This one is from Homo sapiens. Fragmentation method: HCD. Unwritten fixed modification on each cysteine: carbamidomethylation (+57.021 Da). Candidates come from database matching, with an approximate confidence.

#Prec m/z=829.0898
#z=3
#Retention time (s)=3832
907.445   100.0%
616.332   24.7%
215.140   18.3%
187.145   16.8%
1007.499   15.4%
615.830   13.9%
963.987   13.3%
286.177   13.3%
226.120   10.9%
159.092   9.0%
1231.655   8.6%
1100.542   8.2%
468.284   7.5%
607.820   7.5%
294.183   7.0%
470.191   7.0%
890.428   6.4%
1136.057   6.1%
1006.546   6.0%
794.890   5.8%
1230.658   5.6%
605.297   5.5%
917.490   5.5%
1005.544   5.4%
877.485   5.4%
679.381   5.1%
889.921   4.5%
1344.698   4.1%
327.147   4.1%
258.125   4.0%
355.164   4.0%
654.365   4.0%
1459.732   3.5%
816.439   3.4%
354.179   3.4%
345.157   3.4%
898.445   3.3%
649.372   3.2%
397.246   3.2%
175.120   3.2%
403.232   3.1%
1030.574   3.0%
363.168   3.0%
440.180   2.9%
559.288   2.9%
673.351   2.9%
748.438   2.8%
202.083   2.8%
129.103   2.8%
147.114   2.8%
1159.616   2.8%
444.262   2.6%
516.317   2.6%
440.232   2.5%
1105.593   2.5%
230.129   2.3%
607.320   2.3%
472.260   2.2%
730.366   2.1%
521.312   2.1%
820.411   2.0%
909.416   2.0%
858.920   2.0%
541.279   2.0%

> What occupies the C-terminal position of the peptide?
R, arginine.

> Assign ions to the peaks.
175.120 -> y1, 403.232 -> y3, 516.317 -> y4, 679.381 -> y5, 816.439 -> y6, 917.490 -> y7, 1030.574 -> y8, 1159.616 -> y9, 1230.658 -> y10, 615.830 -> y10++, 1344.698 -> y12, 1459.732 -> y13, 730.366 -> y13++, 794.890 -> y14++, 858.920 -> y15++, 907.445 -> y16++, 963.987 -> y17++, 1007.499 -> y18++, 1100.542 -> y19++, 1136.057 -> y20++, 215.140 -> b2, 286.177 -> b3, 472.260 -> b4, 559.288 -> b5, 607.320 -> y10-NH3++, 898.445 -> y16-H2O++, 541.279 -> b5-H2O, 654.365 -> b6-H2O, 187.145 -> a2, 444.262 -> a4, 226.120 -> PQ internal, 230.129 -> AW-CO internal, 258.125 -> AW internal, 327.147 -> AWS-H2O internal, 345.157 -> AWS internal, 355.164 -> PQE internal, 470.191 -> PQED internal, 159.092 -> Imm-W

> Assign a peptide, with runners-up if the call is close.
TLAWSLPQEDGGAEITHYIVER
Match probability: 0.99

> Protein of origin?
Titin (TTN, Q8WZ42), residues 30085 to 30106.

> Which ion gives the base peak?
It is y16++ at m/z 907.445: the last 16 residues (PQEDGGAEITHYIVER), charge 2+.